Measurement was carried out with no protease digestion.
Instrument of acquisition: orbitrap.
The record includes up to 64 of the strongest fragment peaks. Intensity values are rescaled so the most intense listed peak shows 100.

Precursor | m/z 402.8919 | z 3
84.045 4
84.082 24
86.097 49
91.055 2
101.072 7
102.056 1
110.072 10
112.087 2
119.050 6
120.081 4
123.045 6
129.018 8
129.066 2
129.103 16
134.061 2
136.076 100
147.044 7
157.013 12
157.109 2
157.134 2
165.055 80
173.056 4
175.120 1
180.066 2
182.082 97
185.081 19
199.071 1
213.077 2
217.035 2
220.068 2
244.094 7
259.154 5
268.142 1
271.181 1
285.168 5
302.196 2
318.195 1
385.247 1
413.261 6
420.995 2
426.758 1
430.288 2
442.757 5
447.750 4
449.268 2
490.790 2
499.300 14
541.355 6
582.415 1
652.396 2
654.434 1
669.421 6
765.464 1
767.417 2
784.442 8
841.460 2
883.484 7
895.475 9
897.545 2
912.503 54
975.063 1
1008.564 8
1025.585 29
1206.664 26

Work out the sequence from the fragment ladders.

Precursor record: m/z 402.8919 | charge 3+ | neutral mass 1205.654 Da.

Reading from the N-terminal end, the b series starts at a proton (1.007):
b2 285.168: +284.161 = a gap consistent with Q + R
b3 413.261: +128.093 = K
b4 541.355: +128.094 = K
b5 669.421: +128.066 = Q
b6 784.442: +115.021 = D
b7 841.460: +57.018 = G
b8 912.503: +71.043 = A
b9 1025.585: +113.082 = L/I
The whole peptide (MH+ - H2O) lies 163.07 above the last b ion, matching Y

These steps get as far as [284.161]KKQDGALY, leaving the gaps open. Leu and Ile weigh the same, so both are written L.

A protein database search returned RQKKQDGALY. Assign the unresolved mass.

RQ weighs 284.160, for the gap of 284.161.
Calculated mass 1205.652 Da; observed 1205.654 Da.

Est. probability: 0.99
Peak annotations:
84.045 Q-NH3 immonium
84.082 K-NH3 immonium
86.097 L/I immonium
101.072 Q immonium
112.087 R-NH3 immonium
129.066 internal GA
136.076 Y immonium
173.056 internal DG
182.082 y1
244.094 internal QD
268.142 b2-NH3
271.181 b4++
285.168 b2
413.261 b3
447.750 b8-H2O++
541.355 b4
652.396 b5-NH3
669.421 b5
767.417 b6-NH3
784.442 b6
841.460 b7
895.475 b8-NH3
912.503 b8
1008.564 b9-NH3
1025.585 b9
1206.664 precursor